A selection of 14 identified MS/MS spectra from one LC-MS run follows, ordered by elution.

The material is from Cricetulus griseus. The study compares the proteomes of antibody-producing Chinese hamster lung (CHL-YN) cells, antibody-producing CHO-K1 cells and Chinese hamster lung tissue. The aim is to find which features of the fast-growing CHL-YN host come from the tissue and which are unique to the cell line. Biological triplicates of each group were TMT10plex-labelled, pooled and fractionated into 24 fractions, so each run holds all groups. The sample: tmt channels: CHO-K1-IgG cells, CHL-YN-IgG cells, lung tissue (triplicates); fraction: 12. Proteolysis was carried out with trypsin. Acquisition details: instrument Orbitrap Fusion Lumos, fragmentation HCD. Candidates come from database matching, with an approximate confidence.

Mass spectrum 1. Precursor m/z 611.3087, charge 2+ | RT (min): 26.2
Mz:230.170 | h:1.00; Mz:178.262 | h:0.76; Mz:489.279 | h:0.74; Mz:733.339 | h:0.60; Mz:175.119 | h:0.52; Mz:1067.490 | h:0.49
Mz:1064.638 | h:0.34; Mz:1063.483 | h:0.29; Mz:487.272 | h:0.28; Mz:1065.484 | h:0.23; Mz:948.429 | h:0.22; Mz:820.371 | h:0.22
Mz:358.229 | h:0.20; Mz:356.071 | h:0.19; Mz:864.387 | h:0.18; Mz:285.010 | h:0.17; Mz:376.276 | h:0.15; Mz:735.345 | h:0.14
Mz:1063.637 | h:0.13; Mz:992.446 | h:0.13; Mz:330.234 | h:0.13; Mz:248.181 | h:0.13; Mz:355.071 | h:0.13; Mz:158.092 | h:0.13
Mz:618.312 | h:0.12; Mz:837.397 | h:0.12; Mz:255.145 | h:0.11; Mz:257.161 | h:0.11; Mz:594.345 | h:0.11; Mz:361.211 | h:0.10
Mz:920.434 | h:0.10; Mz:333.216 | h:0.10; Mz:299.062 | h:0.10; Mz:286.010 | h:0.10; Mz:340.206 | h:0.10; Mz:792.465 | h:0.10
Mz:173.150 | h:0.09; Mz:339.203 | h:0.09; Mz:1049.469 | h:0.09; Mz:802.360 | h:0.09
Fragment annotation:
- y(1)-NH3, 158.092
- y(1), 175.119
- cleaved tag, 230.170
- y(2)-NH3, 257.161
- a(1), 330.234
- b(1), 358.229
- b(2), 487.272
- y(4), 489.279
- b(3), 618.312
- b(4), 733.339
- y(6), 735.345
- b(5)-H2O, 802.360
- b(5), 820.371
- y(7), 864.387
- a(6), 920.434
- b(6), 948.429
Possible sequences:
1) (+229.16)-QEMDSQVR (0.99)
Residues whose order the peaks leave open: none

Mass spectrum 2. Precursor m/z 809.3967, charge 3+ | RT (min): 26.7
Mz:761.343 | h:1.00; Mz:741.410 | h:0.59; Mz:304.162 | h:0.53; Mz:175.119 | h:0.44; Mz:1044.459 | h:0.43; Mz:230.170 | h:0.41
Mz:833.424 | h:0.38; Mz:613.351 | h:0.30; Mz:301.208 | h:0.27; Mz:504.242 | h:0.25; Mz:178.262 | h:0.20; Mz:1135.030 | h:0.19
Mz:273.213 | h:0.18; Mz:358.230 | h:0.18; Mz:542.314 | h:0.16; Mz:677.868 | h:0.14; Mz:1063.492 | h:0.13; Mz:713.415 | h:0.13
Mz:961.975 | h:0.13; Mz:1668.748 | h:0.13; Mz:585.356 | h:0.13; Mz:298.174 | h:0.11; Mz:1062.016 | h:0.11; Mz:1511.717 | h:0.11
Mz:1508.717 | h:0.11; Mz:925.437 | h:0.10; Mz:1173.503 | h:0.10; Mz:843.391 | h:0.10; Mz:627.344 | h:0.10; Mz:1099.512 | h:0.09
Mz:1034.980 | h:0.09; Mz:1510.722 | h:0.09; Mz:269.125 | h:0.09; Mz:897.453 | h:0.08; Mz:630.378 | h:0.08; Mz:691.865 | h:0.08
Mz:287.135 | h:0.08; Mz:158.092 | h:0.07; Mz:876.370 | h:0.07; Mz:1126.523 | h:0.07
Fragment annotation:
- y(1)-NH3, 158.092
- y(1), 175.119
- cleaved tag, 230.170
- a(1), 273.213
- y(2)-NH3, 287.135
- b(1), 301.208
- y(2), 304.162
- b(2), 358.230
- y(4), 504.242
- b(4), 542.314
- a(5), 585.356
- b(5), 613.351
- b(11)(2+), 627.344
- b(12)(2+), 691.865
- a(6), 713.415
- b(6), 741.410
- y(7), 761.343
- b(15)(2+), 833.424
- y(16)(2+), 843.391
- y(8), 876.370
- b(17)(2+), 897.453
- b(18)(2+), 961.975
- y(20)(2+), 1034.980
- y(10), 1044.459
- b(20)(2+), 1062.016
- y(21)(2+), 1063.492
- y(11), 1173.503
- y(16)-NH3, 1668.748
Possible sequences:
1) (+229.16)-AGPSAQPATSREPADGAEAEER (0.99)
Residues whose order the peaks leave open: P3-S4, P7-R11, P13-A14, G16-A17, A19-E20

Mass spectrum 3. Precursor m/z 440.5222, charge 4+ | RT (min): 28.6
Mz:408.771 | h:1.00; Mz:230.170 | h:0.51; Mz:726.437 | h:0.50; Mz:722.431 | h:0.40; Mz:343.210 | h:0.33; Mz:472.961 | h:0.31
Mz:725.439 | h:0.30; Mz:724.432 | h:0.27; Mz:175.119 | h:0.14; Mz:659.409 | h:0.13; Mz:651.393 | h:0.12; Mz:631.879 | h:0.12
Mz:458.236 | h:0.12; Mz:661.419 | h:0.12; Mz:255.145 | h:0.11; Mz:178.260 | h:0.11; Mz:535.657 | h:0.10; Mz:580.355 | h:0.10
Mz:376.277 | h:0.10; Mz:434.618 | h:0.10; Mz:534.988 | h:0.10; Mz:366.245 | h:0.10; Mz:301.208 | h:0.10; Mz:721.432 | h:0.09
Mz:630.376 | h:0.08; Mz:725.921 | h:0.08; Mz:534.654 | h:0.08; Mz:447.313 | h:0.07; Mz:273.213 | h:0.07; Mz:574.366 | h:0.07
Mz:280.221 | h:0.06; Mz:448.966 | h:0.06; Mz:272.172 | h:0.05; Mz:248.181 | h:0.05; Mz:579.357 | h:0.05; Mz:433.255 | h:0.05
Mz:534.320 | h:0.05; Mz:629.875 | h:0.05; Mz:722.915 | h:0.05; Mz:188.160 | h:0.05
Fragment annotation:
- y(1), 175.119
- cleaved tag, 230.170
- y(2)-NH3, 255.145
- y(2), 272.172
- y(3), 343.210
- b(5)(3+), 434.618
- y(4), 458.236
- b(6)(3+), 472.961
Possible sequences:
1) (+229.16)-K(+229.16)IK(+229.16)EDDAPR (0.98)
Residues whose order the peaks leave open: K1-D5

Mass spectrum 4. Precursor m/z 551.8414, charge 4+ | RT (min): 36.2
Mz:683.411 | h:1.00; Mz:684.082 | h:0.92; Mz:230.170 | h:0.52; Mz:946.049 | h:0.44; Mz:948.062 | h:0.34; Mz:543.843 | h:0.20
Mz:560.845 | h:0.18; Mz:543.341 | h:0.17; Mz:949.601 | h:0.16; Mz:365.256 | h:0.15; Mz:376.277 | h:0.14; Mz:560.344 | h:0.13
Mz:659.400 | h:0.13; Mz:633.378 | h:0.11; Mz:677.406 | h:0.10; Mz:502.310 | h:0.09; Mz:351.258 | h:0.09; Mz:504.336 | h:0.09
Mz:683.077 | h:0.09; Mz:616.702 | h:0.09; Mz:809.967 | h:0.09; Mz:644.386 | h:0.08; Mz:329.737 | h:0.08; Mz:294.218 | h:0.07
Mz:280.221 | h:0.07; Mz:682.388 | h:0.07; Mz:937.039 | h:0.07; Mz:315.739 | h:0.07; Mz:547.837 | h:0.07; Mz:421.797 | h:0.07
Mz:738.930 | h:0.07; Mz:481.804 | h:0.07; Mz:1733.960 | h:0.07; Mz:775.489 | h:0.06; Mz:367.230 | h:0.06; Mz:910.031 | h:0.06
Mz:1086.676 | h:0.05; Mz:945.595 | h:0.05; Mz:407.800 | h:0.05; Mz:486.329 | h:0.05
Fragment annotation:
- cleaved tag, 230.170
- b(1)(2+), 294.218
- b(2)(2+), 329.737
- b(3)(2+), 365.256
- y(1), 376.277
- b(4)(2+), 421.797
- y(2)-H2O, 486.329
- y(2), 504.336
- b(6)(2+), 543.341
- b(6)(2+) 13C, 543.843
- y(5)(2+), 560.344
- y(5)(2+) 13C, 560.845
- y(3), 633.378
Possible sequences:
1) (+229.16)-K(+229.16)AALQDEK(+229.16)EQK(+229.16) (0.99)
Residues whose order the peaks leave open: Q5-D6, E7-K8

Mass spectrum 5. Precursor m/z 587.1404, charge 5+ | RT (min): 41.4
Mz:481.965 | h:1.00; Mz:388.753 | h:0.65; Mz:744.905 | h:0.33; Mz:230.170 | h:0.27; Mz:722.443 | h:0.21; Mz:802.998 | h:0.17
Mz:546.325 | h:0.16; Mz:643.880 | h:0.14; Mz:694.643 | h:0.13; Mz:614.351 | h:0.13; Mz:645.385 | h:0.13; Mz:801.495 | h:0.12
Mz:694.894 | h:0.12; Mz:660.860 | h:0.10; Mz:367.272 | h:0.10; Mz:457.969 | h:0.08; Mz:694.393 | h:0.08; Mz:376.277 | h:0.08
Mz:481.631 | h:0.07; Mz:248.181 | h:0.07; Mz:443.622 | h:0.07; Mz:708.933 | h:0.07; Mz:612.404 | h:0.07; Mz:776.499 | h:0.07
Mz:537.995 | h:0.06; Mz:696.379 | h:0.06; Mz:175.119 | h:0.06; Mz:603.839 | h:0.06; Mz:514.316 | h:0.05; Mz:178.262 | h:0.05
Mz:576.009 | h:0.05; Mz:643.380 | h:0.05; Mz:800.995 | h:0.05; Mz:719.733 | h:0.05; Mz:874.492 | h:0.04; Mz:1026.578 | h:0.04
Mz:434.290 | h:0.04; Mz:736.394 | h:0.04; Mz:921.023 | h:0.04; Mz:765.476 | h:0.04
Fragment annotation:
- y(1), 175.119
- cleaved tag, 230.170
- y(4)(2+), 388.753
- b(6)(3+), 443.622
- b(7)(3+), 481.965
- b(8)(3+), 514.316
- b(9)(3+), 537.995
- y(7)(2+), 546.325
- b(10)(3+), 576.009
- y(8)(2+), 603.839
- y(3)-NH3, 612.404
- b(11)(3+), 614.351
- y(9)(2+), 660.860
- y(10)(2+), 696.379
- b(7)(2+), 722.443
- y(11)-NH3(2+), 736.394
- y(11)(2+), 744.905
- y(4), 776.499
- y(5)-NH3, 874.492
- b(11)(2+), 921.023
Possible sequences:
1) (+229.16)-GK(+229.16)K(+229.16)PTEDPANDTVDFPK(+229.16)R (0.90)
Residues whose order the peaks leave open: G1-E6, T12-D14, F15-K17

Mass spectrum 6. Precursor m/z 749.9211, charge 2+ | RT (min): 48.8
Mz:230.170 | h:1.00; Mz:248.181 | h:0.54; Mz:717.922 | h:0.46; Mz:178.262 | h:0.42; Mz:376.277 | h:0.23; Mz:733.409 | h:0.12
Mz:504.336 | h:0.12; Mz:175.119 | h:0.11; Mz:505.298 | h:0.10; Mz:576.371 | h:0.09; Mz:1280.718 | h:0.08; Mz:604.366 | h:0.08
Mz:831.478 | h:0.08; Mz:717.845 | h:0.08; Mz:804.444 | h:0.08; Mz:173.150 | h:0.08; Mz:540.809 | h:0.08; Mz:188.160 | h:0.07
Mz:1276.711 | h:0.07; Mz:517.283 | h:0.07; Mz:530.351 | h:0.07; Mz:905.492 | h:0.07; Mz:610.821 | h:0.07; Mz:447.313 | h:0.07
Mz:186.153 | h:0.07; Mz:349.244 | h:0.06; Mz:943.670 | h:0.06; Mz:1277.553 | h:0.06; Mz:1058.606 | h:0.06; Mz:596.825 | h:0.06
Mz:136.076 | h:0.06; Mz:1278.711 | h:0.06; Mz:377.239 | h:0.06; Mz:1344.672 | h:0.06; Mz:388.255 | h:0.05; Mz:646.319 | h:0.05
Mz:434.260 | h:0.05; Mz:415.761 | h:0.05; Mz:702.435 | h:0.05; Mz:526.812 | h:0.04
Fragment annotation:
- cleaved tag, 230.170
- a(1), 349.244
- y(1), 376.277
- b(1), 377.239
- b(2), 434.260
- y(2), 447.313
- b(3), 505.298
- y(3)-CH4SO, 530.351
- a(4), 576.371
- b(4), 604.366
- y(5)-CH4SO, 702.435
- parent-CH4SO(2+), 717.922
- b(5), 733.409
- b(6), 804.444
- y(6)-CH4SO, 831.478
- b(7), 905.492
- y(9)-CH4SO, 1058.606
Possible sequences:
1) (+229.16)-FGAVEATM(+15.99)AK(+229.16) (0.99)
Residues whose order the peaks leave open: none

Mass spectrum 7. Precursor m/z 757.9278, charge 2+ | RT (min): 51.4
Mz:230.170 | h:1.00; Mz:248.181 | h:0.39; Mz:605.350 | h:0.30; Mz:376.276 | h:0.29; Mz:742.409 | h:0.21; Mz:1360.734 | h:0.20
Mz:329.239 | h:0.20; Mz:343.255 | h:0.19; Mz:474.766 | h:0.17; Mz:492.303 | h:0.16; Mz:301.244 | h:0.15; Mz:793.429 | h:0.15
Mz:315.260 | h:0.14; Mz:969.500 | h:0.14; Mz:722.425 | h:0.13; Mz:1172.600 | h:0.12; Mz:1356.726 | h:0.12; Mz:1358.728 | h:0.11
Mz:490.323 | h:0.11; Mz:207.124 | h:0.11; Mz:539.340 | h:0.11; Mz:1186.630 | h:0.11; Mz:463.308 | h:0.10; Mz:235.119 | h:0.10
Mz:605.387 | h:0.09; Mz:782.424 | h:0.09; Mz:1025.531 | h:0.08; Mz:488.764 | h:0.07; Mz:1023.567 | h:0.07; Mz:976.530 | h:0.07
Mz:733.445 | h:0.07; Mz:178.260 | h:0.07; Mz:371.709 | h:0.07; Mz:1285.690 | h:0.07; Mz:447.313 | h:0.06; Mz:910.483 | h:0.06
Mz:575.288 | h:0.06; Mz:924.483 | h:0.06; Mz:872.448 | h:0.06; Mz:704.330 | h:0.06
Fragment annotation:
- cleaved tag, 230.170
- a(1), 315.260
- b(1), 343.255
- y(1), 376.276
- y(2), 447.313
- b(2), 490.323
- y(5), 722.425
- b(5), 793.429
- y(7), 924.483
- y(8), 1025.531
- y(9), 1172.600
Possible sequences:
1) (+229.16)-LFTSDSSTAK(+229.16) (0.95)
Residues whose order the peaks leave open: S4-D5, S6-T8
Probable second peptide in the scan: (+229.16)-VYLQNEYK(+229.16), charge 2, m/z 757.94; its peaks: b(2) 492.303, y(2) 539.340, b(3) 605.387, b(4) 733.445, y(4) 782.424, y(5) 910.483, b(6) 976.530, y(6) 1023.567, y(7) 1186.630

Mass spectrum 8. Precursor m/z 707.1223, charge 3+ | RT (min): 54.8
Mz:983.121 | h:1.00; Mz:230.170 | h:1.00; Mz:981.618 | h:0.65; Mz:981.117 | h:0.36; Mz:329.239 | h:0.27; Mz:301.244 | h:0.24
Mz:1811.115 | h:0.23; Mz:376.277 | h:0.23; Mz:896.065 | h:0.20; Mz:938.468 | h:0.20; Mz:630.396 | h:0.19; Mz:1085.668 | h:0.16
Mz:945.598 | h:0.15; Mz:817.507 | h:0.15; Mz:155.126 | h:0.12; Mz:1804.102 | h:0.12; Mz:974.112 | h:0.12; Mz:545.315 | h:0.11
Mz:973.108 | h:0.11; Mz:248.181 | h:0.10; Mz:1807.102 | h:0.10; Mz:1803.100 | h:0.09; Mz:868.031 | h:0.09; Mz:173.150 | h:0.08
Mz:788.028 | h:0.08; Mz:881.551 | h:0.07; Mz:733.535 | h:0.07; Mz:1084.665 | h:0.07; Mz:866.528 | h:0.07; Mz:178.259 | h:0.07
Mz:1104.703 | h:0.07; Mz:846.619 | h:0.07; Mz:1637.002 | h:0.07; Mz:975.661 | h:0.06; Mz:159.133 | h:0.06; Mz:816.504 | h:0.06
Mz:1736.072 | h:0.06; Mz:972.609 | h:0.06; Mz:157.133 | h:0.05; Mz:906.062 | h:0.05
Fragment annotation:
- cleaved tag, 230.170
- a(1), 301.244
- b(1), 329.239
- y(1), 376.277
- b(3), 545.315
- y(2), 733.535
- y(7)(2+), 788.028
- y(3), 846.619
- y(9)(2+), 896.065
- y(4), 975.661
- y(5), 1104.703
Possible sequences:
1) (+229.16)-VSELK(+229.16)EELK(+229.16)K(+229.16) (0.99)
Residues whose order the peaks leave open: S2-E3, L4-K5

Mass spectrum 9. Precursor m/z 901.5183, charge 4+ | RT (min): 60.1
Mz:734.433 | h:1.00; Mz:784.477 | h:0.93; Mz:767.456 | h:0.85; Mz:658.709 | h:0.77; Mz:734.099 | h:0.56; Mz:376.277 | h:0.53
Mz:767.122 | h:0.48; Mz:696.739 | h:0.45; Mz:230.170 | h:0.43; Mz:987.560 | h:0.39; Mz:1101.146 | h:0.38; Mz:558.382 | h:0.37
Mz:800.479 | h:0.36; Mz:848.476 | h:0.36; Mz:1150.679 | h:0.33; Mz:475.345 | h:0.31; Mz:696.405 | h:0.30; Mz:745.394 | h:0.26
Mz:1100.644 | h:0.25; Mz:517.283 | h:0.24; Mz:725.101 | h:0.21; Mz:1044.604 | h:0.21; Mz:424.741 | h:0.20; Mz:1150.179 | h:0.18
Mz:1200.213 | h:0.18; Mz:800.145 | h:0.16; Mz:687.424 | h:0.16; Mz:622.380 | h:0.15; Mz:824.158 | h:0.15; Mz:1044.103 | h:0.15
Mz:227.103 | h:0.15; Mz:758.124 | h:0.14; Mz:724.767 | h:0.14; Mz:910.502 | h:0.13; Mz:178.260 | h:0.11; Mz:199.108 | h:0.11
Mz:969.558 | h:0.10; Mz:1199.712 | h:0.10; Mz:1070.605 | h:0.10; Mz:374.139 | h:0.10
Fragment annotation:
- int. PE-CO, 199.108
- int. PE, 227.103
- cleaved tag, 230.170
- int. PEM(+15.99), 374.139
- y(1), 376.277
- y(5)(2+), 424.741
- y(2), 475.345
- b(3), 517.283
- y(3)-CH4SO, 558.382
- y(3), 622.380
- b(12)(3+), 658.709
- y(4)-CH4SO, 687.424
- b(13)(3+), 696.405
- b(13)(3+) 13C, 696.739
- b(14)(3+), 734.099
- b(14)(3+) 13C, 734.433
- b(5), 745.394
- b(15)(3+), 767.122
- b(15)(3+) 13C, 767.456
- y(5)-CH4SO, 784.477
- b(16)(3+), 800.145
- b(16)(3+) 13C, 800.479
- y(5), 848.476
- y(7)-CH4SO, 969.558
- b(12)(2+), 987.560
- b(13)(2+), 1044.103
- b(13)(2+) 13C, 1044.604
- y(8)-CH4SO, 1070.605
- b(14)(2+), 1100.644
- b(14)(2+) 13C, 1101.146
- b(15)(2+), 1150.179
- b(15)(2+) 13C, 1150.679
- b(16)(2+), 1199.712
- b(16)(2+) 13C, 1200.213
Possible sequences:
1) (+229.16)-TADLDK(+229.16)EVNK(+229.16)GDILVVATGQPEM(+15.99)VK(+229.16) (0.90)
Residues whose order the peaks leave open: T1-D3, L4-D5, K6-D12, A17-Q20, P21-E22

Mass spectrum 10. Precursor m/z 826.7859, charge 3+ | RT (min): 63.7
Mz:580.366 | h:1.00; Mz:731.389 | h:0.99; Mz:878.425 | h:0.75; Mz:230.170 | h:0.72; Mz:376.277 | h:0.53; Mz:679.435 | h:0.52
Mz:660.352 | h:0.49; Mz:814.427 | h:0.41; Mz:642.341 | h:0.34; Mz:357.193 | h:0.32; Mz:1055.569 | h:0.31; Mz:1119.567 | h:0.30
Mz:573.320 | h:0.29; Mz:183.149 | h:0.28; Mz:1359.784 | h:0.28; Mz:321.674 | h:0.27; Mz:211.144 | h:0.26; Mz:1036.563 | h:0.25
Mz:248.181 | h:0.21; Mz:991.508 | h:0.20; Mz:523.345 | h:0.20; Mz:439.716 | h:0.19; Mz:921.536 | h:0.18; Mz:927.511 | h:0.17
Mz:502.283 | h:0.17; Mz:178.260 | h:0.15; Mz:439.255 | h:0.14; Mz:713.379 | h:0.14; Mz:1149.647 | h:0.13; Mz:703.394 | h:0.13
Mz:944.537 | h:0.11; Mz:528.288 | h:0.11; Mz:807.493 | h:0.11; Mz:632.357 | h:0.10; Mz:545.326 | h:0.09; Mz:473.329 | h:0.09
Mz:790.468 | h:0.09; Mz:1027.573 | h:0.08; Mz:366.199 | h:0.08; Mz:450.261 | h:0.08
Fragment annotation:
- int. PL-CO, 183.149
- int. PL, 211.144
- cleaved tag, 230.170
- y(1), 376.277
- int. PLLD, 439.255
- b(4), 502.283
- y(2), 523.345
- a(5), 545.326
- b(5), 573.320
- y(3), 580.366
- a(6), 632.357
- b(6)-H2O, 642.341
- b(6), 660.352
- y(4), 679.435
- a(7), 703.394
- b(7)-H2O, 713.379
- b(7), 731.389
- y(5)-NH3, 790.468
- y(5), 807.493
- b(8)-CH4SO, 814.427
- b(8), 878.425
- y(6), 921.536
- b(9)-CH4SO, 927.511
- b(9), 991.508
- y(7), 1036.563
- b(10)-CH4SO, 1055.569
- b(10), 1119.567
- y(8), 1149.647
- y(10), 1359.784
Possible sequences:
1) (+229.16)-AGGSASAM(+15.99)LQPLLDNQVGFK(+229.16) (0.99)
Residues whose order the peaks leave open: A1-S4, P11-L12

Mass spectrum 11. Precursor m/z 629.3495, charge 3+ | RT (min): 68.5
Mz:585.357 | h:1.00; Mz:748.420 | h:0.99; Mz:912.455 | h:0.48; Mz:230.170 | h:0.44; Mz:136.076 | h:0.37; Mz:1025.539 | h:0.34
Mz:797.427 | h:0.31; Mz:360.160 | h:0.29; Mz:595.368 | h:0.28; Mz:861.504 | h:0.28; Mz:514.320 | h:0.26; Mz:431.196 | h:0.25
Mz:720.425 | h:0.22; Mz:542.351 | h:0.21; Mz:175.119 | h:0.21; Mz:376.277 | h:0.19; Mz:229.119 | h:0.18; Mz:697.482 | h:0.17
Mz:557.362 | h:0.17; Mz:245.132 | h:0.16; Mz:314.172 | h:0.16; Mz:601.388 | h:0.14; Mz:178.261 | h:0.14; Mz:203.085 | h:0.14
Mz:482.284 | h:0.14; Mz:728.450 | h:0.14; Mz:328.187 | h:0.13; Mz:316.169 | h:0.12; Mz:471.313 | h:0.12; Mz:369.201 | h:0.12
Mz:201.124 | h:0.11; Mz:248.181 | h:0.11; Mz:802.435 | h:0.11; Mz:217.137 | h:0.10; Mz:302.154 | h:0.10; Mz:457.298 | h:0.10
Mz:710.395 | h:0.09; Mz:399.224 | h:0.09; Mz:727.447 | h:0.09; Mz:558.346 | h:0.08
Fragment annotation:
- immonium Y, 136.076
- y(1), 175.119
- int. ID-CO, 201.124
- int. ID, 229.119
- cleaved tag, 230.170
- y(3), 369.201
- int. DLLG, 399.224
- b(2), 457.298
- y(4), 482.284
- b(3), 514.320
- a(4), 557.362
- b(4), 585.357
- y(5), 595.368
- y(6), 710.395
- a(5), 720.425
- b(5), 748.420
- y(7), 797.427
- b(6), 861.504
- y(8), 912.455
- y(9), 1025.539
Possible sequences:
1) (+229.16)-NLGAYIIDSDLLGHR (0.99)
Residues whose order the peaks leave open: N1-L2, G13-H14

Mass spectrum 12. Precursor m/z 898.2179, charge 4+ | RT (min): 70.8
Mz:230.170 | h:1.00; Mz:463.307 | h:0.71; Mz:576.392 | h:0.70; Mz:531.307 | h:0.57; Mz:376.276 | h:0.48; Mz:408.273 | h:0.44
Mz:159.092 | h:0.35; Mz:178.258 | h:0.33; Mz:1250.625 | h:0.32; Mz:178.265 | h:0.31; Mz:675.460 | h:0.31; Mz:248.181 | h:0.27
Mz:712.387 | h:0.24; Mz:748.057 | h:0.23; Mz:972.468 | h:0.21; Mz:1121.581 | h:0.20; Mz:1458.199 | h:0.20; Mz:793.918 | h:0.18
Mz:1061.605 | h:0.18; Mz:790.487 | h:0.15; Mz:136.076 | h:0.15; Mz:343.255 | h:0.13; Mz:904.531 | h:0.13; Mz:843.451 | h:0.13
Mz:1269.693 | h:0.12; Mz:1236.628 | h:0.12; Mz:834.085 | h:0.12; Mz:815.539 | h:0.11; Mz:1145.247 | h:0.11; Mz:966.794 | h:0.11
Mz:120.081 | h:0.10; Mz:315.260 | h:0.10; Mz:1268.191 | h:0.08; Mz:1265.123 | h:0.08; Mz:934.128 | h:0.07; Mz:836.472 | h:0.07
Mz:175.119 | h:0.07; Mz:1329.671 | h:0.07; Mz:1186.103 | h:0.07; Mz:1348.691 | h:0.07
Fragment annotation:
- immonium F, 120.081
- immonium Y, 136.076
- immonium W, 159.092
- cleaved tag, 230.170
- a(1), 315.260
- b(1), 343.255
- y(1), 376.276
- b(3)(2+), 408.273
- y(2), 463.307
- b(5)(2+), 531.307
- y(3), 576.392
- y(4), 675.460
- b(8)(2+), 712.387
- b(15)(3+), 748.057
- y(5), 790.487
- b(9)(2+), 793.918
- b(3), 815.539
- b(17)(3+), 834.085
- b(10)(2+), 843.451
- y(6), 904.531
- b(19)(3+), 934.128
- b(20)(3+), 972.468
- b(5), 1061.605
- b(15)(2+), 1121.581
- b(16)(2+), 1186.103
- b(17)(2+), 1250.625
- y(19)(2+), 1265.123
- y(9), 1348.691
- b(20)(2+), 1458.199
Possible sequences:
1) (+229.16)-LK(+229.16)DMDFSQYVIRGDDEEWNDVLSK(+229.16) (0.99)
Residues whose order the peaks leave open: K2-D3, M4-D5, F6-Q8, I11-D15

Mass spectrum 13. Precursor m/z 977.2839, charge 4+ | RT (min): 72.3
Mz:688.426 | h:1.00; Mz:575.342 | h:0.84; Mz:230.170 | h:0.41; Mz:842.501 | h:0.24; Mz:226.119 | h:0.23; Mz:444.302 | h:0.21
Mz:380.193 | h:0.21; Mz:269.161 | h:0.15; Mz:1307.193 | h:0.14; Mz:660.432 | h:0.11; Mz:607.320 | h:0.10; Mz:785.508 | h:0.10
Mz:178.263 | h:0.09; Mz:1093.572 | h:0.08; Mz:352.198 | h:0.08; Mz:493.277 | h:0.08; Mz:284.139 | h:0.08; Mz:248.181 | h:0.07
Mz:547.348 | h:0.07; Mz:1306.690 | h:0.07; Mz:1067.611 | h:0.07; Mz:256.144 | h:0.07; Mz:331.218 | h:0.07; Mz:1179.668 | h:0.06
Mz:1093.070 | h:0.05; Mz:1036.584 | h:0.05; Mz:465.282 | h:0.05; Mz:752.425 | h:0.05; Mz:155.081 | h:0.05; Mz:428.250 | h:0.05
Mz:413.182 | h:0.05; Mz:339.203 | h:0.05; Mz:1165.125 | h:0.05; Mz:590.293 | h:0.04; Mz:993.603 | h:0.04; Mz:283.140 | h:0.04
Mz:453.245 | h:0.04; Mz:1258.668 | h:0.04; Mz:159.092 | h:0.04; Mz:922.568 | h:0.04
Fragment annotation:
- int. PG, 155.081
- immonium W, 159.092
- int. PQ, 226.119
- cleaved tag, 230.170
- int. PW-CO, 256.144
- int. GPQ, 283.140
- int. PW, 284.139
- b(1), 331.218
- int. PQL, 339.203
- int. PGPQ, 380.193
- int. PWE, 413.182
- y(4), 428.250
- b(2), 444.302
- int. PQLN, 453.245
- int. PGPQL, 493.277
- a(3), 547.348
- b(3), 575.342
- int. PGPQLN, 607.320
- a(4), 660.432
- b(4), 688.426
- y(5), 785.508
- b(6), 842.501
- y(6), 922.568
- y(7), 993.603
- b(8), 1067.611
- y(16)(2+), 1165.125
- y(9), 1179.668
- y(18)(2+), 1306.690
- y(18)(2+) 13C, 1307.193
Possible sequences:
1) (+229.16)-TLMIPGPQLNPWEEYEEIK(+229.16)GEAHK(+229.16)PQLA (0.90)
Residues whose order the peaks leave open: P5-G6, P7-Q8, L9-N10, P11-W12, E13-K19, G20-E21, P25-A28

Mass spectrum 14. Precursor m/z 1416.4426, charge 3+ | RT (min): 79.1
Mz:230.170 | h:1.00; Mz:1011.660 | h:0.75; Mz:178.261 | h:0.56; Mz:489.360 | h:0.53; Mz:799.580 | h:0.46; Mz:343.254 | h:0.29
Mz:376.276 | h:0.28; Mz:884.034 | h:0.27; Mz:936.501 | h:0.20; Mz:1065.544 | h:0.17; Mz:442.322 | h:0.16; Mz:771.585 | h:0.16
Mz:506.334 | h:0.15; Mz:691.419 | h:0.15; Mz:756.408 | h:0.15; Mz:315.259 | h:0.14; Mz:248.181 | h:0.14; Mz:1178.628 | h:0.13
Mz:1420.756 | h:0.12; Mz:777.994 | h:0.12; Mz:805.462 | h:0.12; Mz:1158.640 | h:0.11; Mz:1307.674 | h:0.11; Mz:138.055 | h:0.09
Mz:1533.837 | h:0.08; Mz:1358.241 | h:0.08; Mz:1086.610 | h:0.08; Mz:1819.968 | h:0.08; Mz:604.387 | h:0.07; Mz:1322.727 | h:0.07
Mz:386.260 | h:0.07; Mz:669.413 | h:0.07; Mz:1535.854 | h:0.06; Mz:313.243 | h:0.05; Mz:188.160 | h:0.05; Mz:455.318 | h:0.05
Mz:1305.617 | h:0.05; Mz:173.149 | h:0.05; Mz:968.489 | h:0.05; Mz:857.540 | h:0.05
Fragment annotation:
- cleaved tag, 230.170
- a(1), 315.259
- b(1), 343.254
- y(1), 376.276
- b(2), 442.322
- int. K(+229.16)P, 455.318
- y(2), 489.360
- y(3), 604.387
- y(4), 691.419
- a(3), 771.585
- b(3), 799.580
- y(5), 805.462
- y(6), 936.501
- y(7), 1065.544
- y(8), 1178.628
- y(9), 1307.674
- y(10), 1420.756
- y(11), 1533.837
- y(14), 1819.968
Possible sequences:
1) (+229.16)-IVK(+229.16)PNGEK(+229.16)PDEFESGISQALLELEMNSDLK(+229.16) (0.99)
Residues whose order the peaks leave open: P4-I16, S17-A19